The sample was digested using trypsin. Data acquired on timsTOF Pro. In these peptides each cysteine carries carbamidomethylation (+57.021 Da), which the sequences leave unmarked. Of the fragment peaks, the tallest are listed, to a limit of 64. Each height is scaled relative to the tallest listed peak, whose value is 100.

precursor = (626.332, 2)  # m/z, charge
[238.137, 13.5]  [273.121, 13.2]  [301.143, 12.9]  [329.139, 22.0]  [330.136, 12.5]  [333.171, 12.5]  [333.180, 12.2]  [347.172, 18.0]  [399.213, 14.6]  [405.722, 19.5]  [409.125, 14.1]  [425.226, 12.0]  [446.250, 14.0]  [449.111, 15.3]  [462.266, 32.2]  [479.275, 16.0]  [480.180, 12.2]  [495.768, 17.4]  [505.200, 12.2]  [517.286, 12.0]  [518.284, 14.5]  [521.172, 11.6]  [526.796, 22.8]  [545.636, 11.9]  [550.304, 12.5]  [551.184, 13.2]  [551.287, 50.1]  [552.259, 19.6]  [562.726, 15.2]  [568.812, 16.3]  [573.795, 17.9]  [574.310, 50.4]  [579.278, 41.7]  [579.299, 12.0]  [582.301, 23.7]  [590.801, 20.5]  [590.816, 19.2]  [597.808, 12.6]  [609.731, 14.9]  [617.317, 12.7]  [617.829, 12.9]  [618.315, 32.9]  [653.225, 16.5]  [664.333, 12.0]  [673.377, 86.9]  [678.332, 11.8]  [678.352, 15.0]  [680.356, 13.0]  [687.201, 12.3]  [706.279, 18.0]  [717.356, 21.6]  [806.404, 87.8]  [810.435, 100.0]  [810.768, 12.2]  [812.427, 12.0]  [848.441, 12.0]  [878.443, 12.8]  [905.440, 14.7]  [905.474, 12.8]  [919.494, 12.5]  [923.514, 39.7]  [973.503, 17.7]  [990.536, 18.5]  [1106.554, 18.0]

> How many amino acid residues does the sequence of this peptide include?
The peptide is 11 residues long.

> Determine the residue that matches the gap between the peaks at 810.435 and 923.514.
The gap equals 113.079 and corresponds to leucine or isoleucine (L/I), which has a residue mass of 113.084.

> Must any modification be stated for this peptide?
Nope.

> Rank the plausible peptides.
AEQLHVQLADK
Confidence in the match: 99%

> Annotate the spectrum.
* 301.14 = a3+
* 329.14 = b3+
* 333.18 = y3+
* 405.72 = y7++
* 446.25 = y4+
* 462.27 = y8++
* 495.77 = b9++
* 517.29 = y9-H2O++
* 551.29 = a5+
* 574.31 = y5+
* 579.30 = b5+
* 582.30 = y10-NH3++
* 590.82 = y10++
* 617.32 = precursor-H2O++
* 617.83 = precursor-NH3++
* 673.38 = y6+
* 678.35 = b6+
* 806.40 = b7+
* 810.44 = y7+
* 919.49 = b8+
* 923.51 = y8+
* 973.50 = b9-NH3+
* 990.54 = b9+

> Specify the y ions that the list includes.
y3, y4, y5, y6, y7, y8 and y10.

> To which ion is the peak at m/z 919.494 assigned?
Ion b8+ is the peak at m/z 919.494: the first 8 residues (AEQLHVQL), charge 1+.

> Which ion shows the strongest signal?
m/z 810.435: y7+, the last 7 residues (HVQLADK), charge 1+.